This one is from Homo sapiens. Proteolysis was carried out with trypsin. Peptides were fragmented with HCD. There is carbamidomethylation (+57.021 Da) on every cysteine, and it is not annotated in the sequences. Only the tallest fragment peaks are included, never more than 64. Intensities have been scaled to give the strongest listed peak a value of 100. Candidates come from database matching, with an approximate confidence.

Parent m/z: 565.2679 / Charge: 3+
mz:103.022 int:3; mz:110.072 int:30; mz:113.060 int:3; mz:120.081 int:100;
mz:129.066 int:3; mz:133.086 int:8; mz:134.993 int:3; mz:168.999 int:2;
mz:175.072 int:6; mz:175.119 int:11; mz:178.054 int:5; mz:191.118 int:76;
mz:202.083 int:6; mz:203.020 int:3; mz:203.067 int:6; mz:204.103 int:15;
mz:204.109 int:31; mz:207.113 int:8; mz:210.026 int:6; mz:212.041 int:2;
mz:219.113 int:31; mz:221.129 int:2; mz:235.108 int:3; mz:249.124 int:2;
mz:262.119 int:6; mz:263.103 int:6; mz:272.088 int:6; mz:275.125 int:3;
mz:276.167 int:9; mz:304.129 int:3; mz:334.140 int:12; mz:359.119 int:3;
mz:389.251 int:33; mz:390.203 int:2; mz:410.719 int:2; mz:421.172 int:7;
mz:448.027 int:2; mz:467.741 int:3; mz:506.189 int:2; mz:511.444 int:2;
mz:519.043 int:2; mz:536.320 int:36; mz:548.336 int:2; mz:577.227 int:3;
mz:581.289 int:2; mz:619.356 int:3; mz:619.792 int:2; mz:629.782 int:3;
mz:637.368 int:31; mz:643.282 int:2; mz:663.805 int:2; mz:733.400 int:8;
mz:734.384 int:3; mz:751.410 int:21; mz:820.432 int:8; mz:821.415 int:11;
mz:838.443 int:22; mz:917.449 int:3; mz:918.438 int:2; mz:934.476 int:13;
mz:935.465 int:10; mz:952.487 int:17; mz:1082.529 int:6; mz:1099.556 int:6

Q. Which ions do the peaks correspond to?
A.
175.119,y1 +R
276.167,y2 +T
389.251,y3 +L
536.320,y4 +F
637.368,y5 +T
751.410,y6 +N
838.443,y7 +S
952.487,y8 +N
1099.556,y9 +F
219.113,b2 +AF
334.140,b3 +N[+0.9840]
421.172,b4 +S
619.356,y5-H2O
733.400,y6-H2O
734.384,y6-NH3
820.432,y7-H2O
821.415,y7-NH3
410.719,y7-H2O^2
934.476,y8-H2O
935.465,y8-NH3
467.741,y8-H2O^2
1082.529,y9-NH3
577.227,b6-H2O
191.118,a2
175.072,int SS
202.083,int NS
203.067,int N[+0.9840]S
207.113,int SF-CO
221.129,int TF-CO
235.108,int SF
249.124,int TF
262.119,int FN
263.103,int FN[+0.9840]
120.081,imm F

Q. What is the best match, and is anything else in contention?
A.
* AFN[+0.9840]SSSFNSNTFLTR (confident)

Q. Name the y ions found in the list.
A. y1, y2, y3, y4, y5, y6, y7, y8 and y9.

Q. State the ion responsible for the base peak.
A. Ion: imm F. m/z: 120.081. Corresponds to the immonium ion of phenylalanine.

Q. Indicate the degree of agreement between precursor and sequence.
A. Calc. m/z 565.2654, error +4.4 ppm.